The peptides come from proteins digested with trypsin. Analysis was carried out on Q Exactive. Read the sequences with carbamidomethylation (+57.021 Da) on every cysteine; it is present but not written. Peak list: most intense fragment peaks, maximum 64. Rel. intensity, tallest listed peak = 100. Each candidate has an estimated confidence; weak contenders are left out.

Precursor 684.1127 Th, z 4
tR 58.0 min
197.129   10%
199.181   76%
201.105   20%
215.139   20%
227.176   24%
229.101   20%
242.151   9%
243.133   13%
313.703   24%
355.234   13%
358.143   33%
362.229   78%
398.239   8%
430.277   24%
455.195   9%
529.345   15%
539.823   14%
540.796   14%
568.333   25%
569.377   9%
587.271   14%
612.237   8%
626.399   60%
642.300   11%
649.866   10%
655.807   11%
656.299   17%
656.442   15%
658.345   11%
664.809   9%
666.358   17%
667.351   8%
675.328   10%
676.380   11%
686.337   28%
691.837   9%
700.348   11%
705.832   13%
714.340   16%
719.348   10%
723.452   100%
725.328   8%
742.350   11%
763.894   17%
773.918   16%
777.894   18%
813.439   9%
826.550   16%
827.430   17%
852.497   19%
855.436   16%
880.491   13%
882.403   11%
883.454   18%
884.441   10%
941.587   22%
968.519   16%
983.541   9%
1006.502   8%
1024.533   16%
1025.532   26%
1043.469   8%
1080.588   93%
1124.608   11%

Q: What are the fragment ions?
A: internal-VP 197.129, a2+ 199.181, internal-PM-CO 201.105, b2+ 227.176, internal-PM 229.101, internal-IQ 242.151, y6++ 313.703, b3+ 355.234, internal-PME 358.143, y7++ 362.229, y4+ 430.277, internal-PMEP 455.195, y5+ 529.345, y10++ 540.796, internal-PHQSH 587.271, y6+ 626.399, internal-PHQSHV 686.337, y7+ 723.452, b13++ 777.894, b14++ 827.430, y8+ 852.497, b7+ 855.436, y16++ 883.454, b8+ 968.519, y9+ 983.541, y10+ 1080.588

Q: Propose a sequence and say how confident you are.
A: IIQAEYHIPHQSHVPMEPPVALAR
Confidence in the match: confident, 99%

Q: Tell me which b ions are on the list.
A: b2, b3, b7, b8, b13 and b14.